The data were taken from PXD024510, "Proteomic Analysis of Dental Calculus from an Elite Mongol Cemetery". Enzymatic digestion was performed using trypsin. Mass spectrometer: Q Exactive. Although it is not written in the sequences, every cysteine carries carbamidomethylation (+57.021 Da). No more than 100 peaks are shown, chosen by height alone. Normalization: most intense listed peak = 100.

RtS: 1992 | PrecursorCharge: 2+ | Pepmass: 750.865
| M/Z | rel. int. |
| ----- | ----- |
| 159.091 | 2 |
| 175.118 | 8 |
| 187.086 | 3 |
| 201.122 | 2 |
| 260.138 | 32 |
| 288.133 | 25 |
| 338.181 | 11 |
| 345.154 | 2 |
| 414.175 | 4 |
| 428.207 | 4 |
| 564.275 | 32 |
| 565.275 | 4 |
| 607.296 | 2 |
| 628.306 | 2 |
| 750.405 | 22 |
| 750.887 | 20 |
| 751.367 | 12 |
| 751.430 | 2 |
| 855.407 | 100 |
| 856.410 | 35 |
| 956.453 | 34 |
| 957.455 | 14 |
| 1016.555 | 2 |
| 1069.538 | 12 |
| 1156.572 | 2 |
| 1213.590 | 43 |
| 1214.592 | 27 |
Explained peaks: 159.091 = immonium W, 175.118 = y1+, 201.122 = internal SL, 260.138 = a2+, 288.133 = b2+, 338.181 = y2+, 345.154 = b3+, 414.175 = b4-H2O+, 428.207 = y7++, 564.275 = y4+, 565.275 = y4+ iso1, 607.296 = y11++, 628.306 = b6-H2O+, 855.407 = y7+, 856.410 = y7+ iso1, 956.453 = y8+, 957.455 = y8+ iso1, 1069.538 = y9+, 1156.572 = y10+, 1213.590 = y11+, 1214.592 = y11+ iso1
Top hit: TWGSLTPGHPEYR, high
Modified residues: none
Chemical formula: C68H97N19O20
Intensity explained: 87%
Backbone bonds with an ion: 8 of 12
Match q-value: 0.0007
Order not fixed by the main ion series: T1-W2, P7-H9, P10-E11